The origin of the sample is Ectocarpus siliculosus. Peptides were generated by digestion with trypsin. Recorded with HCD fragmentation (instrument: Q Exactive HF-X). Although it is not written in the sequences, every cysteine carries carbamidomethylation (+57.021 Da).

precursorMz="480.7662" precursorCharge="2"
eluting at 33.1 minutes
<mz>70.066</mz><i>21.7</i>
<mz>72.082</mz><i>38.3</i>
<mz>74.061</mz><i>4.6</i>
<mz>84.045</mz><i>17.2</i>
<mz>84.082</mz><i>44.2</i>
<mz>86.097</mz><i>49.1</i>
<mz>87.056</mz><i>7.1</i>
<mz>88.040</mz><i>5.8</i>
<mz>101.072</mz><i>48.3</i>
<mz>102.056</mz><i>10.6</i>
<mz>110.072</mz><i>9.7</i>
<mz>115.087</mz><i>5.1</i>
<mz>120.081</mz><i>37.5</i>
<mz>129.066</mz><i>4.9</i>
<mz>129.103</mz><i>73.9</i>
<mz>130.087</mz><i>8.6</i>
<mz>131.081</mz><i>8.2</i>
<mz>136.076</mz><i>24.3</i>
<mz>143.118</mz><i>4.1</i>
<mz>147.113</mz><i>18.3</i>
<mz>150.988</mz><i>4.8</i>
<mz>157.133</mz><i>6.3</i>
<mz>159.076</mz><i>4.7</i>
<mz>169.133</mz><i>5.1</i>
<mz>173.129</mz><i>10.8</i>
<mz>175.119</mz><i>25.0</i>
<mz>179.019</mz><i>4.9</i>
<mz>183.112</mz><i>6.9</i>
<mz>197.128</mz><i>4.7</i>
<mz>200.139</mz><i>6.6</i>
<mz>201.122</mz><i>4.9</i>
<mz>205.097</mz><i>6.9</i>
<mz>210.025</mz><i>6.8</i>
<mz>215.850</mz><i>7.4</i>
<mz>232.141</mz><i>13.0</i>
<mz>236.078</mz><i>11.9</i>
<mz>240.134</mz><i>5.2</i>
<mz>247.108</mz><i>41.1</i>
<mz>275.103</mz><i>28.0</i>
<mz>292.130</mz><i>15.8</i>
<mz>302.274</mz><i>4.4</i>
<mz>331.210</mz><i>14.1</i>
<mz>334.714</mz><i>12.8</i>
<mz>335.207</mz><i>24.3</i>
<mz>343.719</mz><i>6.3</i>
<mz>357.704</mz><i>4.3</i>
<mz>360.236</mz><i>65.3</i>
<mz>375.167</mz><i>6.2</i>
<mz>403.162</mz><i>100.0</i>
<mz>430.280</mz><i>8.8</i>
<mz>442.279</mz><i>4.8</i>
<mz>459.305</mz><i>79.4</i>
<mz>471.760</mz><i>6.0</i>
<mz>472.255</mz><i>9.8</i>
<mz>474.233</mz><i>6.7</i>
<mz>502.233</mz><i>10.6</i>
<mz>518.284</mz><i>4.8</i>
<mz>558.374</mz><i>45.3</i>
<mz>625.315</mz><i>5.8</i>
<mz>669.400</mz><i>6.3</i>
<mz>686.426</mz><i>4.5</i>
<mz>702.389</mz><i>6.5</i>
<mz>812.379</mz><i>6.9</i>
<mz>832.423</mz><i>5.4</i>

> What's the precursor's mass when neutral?
959.518 Da, calculated as (m/z − 1.00728) × 2.

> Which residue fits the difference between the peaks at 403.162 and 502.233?
The gap equals 99.071 and corresponds to valine (V), which has a residue mass of 99.068.

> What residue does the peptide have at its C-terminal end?
Lysine (K).

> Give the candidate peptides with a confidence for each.
* [Gln->pyro-Glu]-QYQVVGRK [confident]

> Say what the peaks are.
y1 147.113, y3 360.236, y4 459.305, y5 558.374, y6 686.426, y6^2 343.719, b2 275.103, b3 403.162, b4 502.233, y1-18 129.103, y1-17 130.087, y4-17 442.279, y6-17 669.400, y6-17^2 335.207, a1 84.045, a2 247.108, a3 375.167, a4 474.233, precursor-18^2 471.760, precursor-17^2 472.255, internal YQ 292.130, imm V 72.082, imm K-17 84.082, imm Q 101.072, imm Y 136.076

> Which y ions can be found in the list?
y1, y3, y4, y5 and y6.

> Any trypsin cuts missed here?
Missed cleavage count: 1; located after R7.